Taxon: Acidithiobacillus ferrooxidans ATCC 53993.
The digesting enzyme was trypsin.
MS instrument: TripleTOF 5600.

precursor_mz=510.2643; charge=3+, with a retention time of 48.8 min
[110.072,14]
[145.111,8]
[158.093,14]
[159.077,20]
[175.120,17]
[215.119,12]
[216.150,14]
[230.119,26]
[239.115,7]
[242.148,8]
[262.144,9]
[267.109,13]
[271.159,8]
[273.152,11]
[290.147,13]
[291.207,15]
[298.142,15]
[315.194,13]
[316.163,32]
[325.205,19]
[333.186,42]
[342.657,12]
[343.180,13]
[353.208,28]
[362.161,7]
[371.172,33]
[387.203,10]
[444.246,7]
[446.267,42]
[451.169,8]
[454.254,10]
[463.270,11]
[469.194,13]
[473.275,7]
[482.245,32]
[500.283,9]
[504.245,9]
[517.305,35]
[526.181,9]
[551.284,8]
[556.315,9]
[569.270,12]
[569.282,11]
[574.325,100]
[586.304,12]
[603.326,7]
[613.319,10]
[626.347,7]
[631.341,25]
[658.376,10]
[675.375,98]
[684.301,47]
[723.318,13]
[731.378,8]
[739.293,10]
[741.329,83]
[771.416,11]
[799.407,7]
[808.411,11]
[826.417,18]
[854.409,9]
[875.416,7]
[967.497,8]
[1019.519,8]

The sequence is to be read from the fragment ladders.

The precursor sits at m/z 510.2643 with charge 3+, so the neutral mass is 1527.771 Da.

y series, read from the C-terminus, starting from water plus a proton (19.018):
y1 175.120: +156.102 = R
y3 333.186: +158.066 = possibly A + S, or G + T (order not shown)
y4 446.267: +113.081 = L/I
y5 517.305: +71.038 = A
y6 574.325: +57.020 = G
y7 675.375: +101.050 = T
Subtract the last y ion from the whole peptide (MH+): 853.40 = a gap, not read here

b series, read from the N-terminus, beginning at a proton (1.007):
b1 216.150: +215.143 = A with the terminal +144.10
b2 353.208: +137.058 = H
b3 482.245: +129.037 = E
b4 569.282: +87.037 = S
b5 684.301: +115.019 = D
b6 741.329: +57.028 = G
b7 854.409: +113.080 = L/I

Putting the steps together: [iTRAQ4plex]-AHESDGLTGAL[158.066]R. This is not a full sequence. Any L could be I.

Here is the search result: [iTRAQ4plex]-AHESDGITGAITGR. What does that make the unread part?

TG accounts for the 158.066 gap (calc. 158.069).
Total: 1527.776 Da calculated, 1527.771 Da from the precursor.

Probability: 99%
Marked peaks:
175.120,y1
333.186,y3
446.267,y4
517.305,y5
574.325,y6
675.375,y7
216.150,b1
353.208,b2
482.245,b3
569.282,b4
684.301,b5
342.657,b5²⁺
741.329,b6
371.172,b6²⁺
854.409,b7
158.093,y1-NH3
316.163,y3-NH3
500.283,y5-NH3
556.315,y6-H2O
723.318,b6-H2O
362.161,b6-H2O²⁺
325.205,a2
454.254,a3
826.417,a7
159.077,TG internal
239.115,HE-CO internal
242.148,GAI internal
267.109,HE internal
110.072,immonium H